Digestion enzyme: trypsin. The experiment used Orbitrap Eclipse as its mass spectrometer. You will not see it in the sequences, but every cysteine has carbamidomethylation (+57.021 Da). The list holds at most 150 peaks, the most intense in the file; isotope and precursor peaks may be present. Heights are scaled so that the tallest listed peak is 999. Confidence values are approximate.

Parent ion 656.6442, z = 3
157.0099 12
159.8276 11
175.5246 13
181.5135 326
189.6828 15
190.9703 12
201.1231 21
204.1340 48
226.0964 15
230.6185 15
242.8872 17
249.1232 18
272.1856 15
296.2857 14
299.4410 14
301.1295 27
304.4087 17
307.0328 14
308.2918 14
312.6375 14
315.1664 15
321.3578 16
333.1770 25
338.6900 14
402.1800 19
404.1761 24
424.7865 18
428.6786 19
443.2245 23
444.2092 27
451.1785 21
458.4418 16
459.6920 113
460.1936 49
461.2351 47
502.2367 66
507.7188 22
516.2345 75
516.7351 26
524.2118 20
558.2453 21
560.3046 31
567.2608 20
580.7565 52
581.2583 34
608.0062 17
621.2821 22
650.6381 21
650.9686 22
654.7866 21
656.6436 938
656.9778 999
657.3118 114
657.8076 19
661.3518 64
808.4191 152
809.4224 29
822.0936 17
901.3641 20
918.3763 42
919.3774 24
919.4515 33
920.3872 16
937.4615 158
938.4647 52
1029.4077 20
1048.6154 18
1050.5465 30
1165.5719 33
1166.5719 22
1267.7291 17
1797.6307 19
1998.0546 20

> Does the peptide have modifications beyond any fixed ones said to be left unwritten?
Modifications to report: none.

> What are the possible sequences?
HYKDMQDIEFTVQEGK (confident)

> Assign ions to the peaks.
656.9778 (prec 3+ isotope), 656.6436 (prec 3+), 937.4615 (y(8)), 808.4191 (y(7)), 657.3118 (prec 3+ 2nd isotope), 459.6920 (b(7) 2+), 516.2345 (b(8) 2+), 661.3518 (y(6)), 580.7565 (b(9) 2+), 938.4647 (y(8) isotope), 460.1936 (b(7) 2+ isotope), 204.1340 (y(2)), 461.2351 (y(4)), 918.3763 (b(7)), 581.2583 (b(9) 2+ isotope), 1165.5719 (y(10)), 919.4515 (y(8)-H2O), 560.3046 (y(5)), 1050.5465 (y(9)), 809.4224 (y(7) isotope), 301.1295 (b(2)), 444.2092 (y(4)-NH3), 516.7351 (b(8) 2+ isotope), 333.1770 (y(3)), 919.3774 (b(7) isotope), 443.2245 (y(4)-H2O), 1166.5719 (y(10) isotope), 507.7188 (b(8)-NH3 2+), 650.9686 (prec-H2O 3+ isotope), 650.6381 (prec-H2O 3+), 201.1231 (internal TV), 451.1785 (b(7)-NH3 2+), 402.1800 (b(6) 2+), 249.1232 (internal FT), 920.3872 (b(7) 2nd isotope), 315.1664 (y(3)-H2O)

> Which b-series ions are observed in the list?
b2, b6, b7, b8 and b9.

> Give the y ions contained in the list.
y2, y3, y4, y5, y6, y7, y8, y9 and y10.

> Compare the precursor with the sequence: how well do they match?
Referenced to the computed m/z of 656.6438, the error is +0.7 ppm.